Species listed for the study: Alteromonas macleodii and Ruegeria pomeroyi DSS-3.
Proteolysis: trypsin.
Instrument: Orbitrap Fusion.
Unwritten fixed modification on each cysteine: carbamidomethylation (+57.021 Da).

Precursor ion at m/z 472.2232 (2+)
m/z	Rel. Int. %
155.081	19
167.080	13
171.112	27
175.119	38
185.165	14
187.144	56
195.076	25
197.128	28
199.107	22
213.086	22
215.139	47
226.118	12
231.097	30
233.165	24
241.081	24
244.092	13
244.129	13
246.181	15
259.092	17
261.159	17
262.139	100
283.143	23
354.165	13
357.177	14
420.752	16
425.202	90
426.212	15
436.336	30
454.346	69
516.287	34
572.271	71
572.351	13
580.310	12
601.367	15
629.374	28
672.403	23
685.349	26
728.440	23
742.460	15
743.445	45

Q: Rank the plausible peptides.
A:
* EELFYDK | almost certain

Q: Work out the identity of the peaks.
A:
262.139 y2
425.202 y3
572.271 y4
231.097 a2
685.349 y5
241.081 b2-H2O
259.092 b2
354.165 b3-H2O
244.129 y2-H2O

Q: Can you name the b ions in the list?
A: b2.

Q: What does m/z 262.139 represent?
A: m/z 262.139 = y2; the last 2 residues (DK), charge 1+.

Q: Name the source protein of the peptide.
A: NADH-quinone oxidoreductase subunit I (nuoI, Q5LPS9, Ruegeria pomeroyi), residues 133 to 139.

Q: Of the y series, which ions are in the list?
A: y2, y3, y4 and y5.